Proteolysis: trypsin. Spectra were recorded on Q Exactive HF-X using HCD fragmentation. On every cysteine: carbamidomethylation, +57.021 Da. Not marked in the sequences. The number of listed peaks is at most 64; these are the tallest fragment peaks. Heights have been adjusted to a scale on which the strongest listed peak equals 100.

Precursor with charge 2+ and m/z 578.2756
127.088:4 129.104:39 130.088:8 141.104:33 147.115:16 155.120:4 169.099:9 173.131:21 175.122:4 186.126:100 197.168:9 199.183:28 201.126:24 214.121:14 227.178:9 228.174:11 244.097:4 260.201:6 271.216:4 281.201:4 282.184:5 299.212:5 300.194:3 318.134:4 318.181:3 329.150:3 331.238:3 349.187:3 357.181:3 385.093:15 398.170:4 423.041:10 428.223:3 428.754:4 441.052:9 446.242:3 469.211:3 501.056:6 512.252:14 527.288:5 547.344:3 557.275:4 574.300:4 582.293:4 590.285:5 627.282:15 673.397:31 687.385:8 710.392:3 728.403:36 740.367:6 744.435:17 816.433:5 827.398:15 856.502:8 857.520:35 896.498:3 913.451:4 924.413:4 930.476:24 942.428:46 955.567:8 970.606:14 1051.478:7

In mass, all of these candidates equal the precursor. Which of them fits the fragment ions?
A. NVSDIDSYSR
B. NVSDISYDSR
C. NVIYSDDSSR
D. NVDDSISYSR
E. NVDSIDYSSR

E: NVDSIDYSSR. Count of matched b and y ions: 6 for A, 5 for B, 4 for C, 6 for D and 9 for E.

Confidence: almost certain
Fragment matches: y1 175.122; a2 186.126; b2 214.121; b3 329.150; y3 349.187; b4-H2O 398.170; y4 512.252; y5 627.282; y6 740.367; y7 827.398; y8-H2O 924.413; y8 942.428